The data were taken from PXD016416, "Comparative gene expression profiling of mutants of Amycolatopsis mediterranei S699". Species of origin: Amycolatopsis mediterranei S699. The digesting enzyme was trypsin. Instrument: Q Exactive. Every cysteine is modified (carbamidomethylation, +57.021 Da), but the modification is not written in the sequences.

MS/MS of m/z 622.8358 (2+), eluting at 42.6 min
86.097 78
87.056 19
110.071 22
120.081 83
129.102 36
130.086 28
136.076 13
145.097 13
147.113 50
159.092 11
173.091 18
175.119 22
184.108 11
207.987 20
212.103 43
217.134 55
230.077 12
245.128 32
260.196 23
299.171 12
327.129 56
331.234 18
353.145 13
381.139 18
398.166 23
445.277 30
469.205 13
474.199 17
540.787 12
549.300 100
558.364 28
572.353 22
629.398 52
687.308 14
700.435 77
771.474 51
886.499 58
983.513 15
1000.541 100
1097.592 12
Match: FPNDAAALNALK (0.99)
Modifications: none
Molecular formula: C56H89N15O17
Explained intensity: 87%
Bond coverage: 11 of 11
Taxon: Amycolatopsis mediterranei
Order not shown by the fragments: none
Interpreted peaks:
imm L/I 86.097
imm N 87.056
imm F 120.081
y1-18 129.102
y1-17 130.086
y1 147.113
internal-PN-28 184.108
internal-PN 212.103
a2 217.134
internal-ND 230.077
b2 245.128
y2 260.196
internal-ALN 299.171
internal-PND 327.129
y3 331.234
internal-PNDA 398.166
y4 445.277
internal-PNDAA 469.205
b4 474.199
y11-17^2 540.787
y11^2 549.300
y5 558.364
y6 629.398
b7 687.308
y7 700.435
y8 771.474
y9 886.499
y10-17 983.513
y10 1000.541
y11 1097.592